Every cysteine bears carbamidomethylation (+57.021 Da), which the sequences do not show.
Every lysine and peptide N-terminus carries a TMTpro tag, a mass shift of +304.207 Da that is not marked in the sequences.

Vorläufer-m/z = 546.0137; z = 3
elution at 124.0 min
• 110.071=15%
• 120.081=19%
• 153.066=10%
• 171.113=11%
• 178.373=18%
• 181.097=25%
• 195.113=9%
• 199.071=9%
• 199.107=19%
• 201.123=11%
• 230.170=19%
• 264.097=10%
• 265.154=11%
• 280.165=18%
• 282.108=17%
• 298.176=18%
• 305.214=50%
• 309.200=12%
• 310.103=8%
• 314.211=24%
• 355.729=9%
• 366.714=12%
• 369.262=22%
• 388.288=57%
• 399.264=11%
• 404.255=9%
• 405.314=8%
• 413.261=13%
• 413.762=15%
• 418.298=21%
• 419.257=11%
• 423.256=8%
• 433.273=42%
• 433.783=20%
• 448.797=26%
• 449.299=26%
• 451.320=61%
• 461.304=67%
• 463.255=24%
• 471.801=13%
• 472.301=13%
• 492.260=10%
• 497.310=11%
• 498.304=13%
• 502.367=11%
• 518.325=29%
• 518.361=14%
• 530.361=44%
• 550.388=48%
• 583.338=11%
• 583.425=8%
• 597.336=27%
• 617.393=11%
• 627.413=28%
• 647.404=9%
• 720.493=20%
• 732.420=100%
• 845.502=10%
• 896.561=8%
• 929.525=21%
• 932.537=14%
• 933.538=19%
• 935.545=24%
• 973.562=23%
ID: NVVDIAGLVK
Match confidence: very strong, 99%
Share of listed intensity explained: 27%
Bonds covered: 9 of 9
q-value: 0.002
Protein match: Obg-like ATPase 1 (Ola1, Q9CZ30)
Protein positions: 89-98
Taxon: Mus musculus
Neutral mass: 1635.019 Da
Specificity: one end was not made by the enzyme
Peak identities:
m/z 732.420: b4
m/z 451.320: y1
m/z 305.214: tag ion
m/z 550.388: y2
m/z 518.325: b2
m/z 973.562: b7
m/z 720.493: y4
m/z 617.393: b3
m/z 419.257: b1
m/z 845.502: b5

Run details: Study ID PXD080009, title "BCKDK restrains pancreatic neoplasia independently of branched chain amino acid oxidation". The biological material was derived from Mus musculus. Sample details: material: pancreas tissue; extract: phosphopeptide enrichment (Fe-NTA). Peptides were produced with trypsin as the protease. Acquisition: HCD on Orbitrap Fusion Lumos.